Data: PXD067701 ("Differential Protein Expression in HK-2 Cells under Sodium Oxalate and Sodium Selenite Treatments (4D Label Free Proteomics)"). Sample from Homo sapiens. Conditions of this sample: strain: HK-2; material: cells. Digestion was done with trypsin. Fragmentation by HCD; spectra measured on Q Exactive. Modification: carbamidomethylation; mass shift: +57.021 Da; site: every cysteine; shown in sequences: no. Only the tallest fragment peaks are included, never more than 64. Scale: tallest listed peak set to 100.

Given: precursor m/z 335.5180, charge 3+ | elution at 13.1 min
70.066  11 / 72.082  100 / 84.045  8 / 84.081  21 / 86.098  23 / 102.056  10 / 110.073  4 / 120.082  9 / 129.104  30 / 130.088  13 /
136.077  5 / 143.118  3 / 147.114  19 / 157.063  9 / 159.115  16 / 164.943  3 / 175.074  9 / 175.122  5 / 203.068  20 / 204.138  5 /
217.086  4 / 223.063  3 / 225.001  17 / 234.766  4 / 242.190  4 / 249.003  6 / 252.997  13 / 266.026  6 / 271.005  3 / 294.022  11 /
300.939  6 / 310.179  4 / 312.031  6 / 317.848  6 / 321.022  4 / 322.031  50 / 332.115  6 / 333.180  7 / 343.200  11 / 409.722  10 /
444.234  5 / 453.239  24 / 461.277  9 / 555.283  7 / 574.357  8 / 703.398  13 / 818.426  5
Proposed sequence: VSLMCPLGK
Confidence: moderate
Ion assignments:
70.066  11 "imm. P" / 72.082  100 "imm. V" / 84.045  8 "?" / 84.081  21 "imm. K-NH3" / 86.098  23 "imm. L/I" / 102.056  10 "?" / 110.073  4 "?" / 120.082  9 "?" / 129.104  30 "y1-H2O" / 130.088  13 "y1-NH3" /
136.077  5 "?" / 143.118  3 "?" / 147.114  19 "y1" / 157.063  9 "?" / 159.115  16 "y3++" / 164.943  3 "?" / 175.074  9 "?" / 175.122  5 "?" / 203.068  20 "?" / 204.138  5 "y2" /
217.086  4 "?" / 223.063  3 "?" / 225.001  17 "?" / 234.766  4 "?" / 242.190  4 "?" / 249.003  6 "?" / 252.997  13 "?" / 266.026  6 "?" / 271.005  3 "?" / 294.022  11 "?" /
300.939  6 "?" / 310.179  4 "?" / 312.031  6 "?" / 317.848  6 "?" / 321.022  4 "?" / 322.031  50 "?" / 332.115  6 "?" / 333.180  7 "?" / 343.200  11 "?" / 409.722  10 "y7++" /
444.234  5 "y8-H2O++" / 453.239  24 "y8++" / 461.277  9 "?" / 555.283  7 "?" / 574.357  8 "?" / 703.398  13 "?" / 818.426  5 "?"